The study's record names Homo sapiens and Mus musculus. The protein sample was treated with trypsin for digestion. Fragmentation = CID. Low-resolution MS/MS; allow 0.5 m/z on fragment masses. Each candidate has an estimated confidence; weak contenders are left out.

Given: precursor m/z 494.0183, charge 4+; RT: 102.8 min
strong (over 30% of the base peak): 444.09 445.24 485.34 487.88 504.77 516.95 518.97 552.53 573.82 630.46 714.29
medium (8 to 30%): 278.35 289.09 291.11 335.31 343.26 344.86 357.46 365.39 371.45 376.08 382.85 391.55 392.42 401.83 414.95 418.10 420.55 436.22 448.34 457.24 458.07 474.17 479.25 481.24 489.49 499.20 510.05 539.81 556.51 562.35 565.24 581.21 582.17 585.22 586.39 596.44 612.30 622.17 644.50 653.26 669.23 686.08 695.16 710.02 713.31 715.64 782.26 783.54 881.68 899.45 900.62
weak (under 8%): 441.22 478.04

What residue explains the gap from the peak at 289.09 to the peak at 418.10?
Between the peaks lies a gap of 129.01, matching glutamate (E), for which the residue mass is 129.04.

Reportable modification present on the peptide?
Yes; a TMT 6/10/11-plex tag on the N-terminus.

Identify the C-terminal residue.
R, arginine.

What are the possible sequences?
[+229.1629]-LNQELNHILGGHENR
Estimated probability: 99%

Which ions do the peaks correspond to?
630.46: y_11^2+
573.82: y_10^2+
714.29: b_4
516.95: y_9^2+
418.10: y_3
539.81: b_7^2+
448.34: y_8^2+
585.22: b_3
612.30: y_5
457.24: b_2
596.44: b_8^2+
710.02: b_11^2+
289.09: y_2
782.26: y_7
669.23: y_6
391.55: y_7^2+
343.26: b_1
458.07: b_2 iso1
586.39: b_3 iso1

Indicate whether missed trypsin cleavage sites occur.
None present.

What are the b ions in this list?
b1, b2, b3, b4, b7, b8 and b11.

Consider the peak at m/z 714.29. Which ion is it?
That's b_4 at m/z 714.29, in other words the first 4 residues (LNQE), charge 1+.

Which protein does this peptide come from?
Coiled-coil domain containing 149 (Ccdc149, F6V035, Mus musculus), residues 190 to 204.